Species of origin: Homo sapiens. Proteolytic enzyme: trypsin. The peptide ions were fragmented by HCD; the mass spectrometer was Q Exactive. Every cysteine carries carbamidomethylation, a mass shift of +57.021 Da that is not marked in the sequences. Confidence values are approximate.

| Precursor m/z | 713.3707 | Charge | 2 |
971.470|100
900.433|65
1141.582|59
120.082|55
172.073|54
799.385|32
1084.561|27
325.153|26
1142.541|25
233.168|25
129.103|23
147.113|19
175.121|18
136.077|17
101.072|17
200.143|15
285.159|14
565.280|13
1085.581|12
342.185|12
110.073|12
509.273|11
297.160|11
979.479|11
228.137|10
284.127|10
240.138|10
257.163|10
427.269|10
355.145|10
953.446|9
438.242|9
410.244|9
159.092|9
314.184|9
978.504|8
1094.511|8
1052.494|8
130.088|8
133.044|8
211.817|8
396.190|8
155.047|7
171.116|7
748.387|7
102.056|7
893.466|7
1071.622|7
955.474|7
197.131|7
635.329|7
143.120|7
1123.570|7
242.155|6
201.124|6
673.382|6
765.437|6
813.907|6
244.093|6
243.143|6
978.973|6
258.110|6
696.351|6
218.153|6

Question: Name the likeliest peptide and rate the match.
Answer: GNLGLATSFFNER
How sure: 99%
Next best: none

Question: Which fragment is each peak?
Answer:
m/z 102.06: imm E
m/z 120.08: imm F
m/z 143.12: internal-LG-CO
m/z 155.05: b2-NH3
m/z 171.12: internal-LG
m/z 172.07: b2
m/z 175.12: y1
m/z 200.14: internal-NL-CO
m/z 228.14: internal-NL
m/z 242.16: internal-GLA
m/z 257.16: a3
m/z 285.16: b3
m/z 314.18: a4
m/z 325.15: b4-NH3
m/z 342.19: b4
m/z 438.24: b5-NH3
m/z 509.27: b6-NH3
m/z 565.28: y4
m/z 799.39: y6
m/z 900.43: y7
m/z 971.47: y8
m/z 1084.56: y9
m/z 1123.57: y10-H2O
m/z 1141.58: y10

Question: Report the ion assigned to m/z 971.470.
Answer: The signal at m/z 971.470 corresponds to y8, namely the last 8 residues (ATSFFNER), charge 1+.

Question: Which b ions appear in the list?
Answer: b2, b3 and b4.

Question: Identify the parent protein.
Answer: ATP-dependent RNA helicase DDX3X (DDX3X, O00571), residues 536 to 548.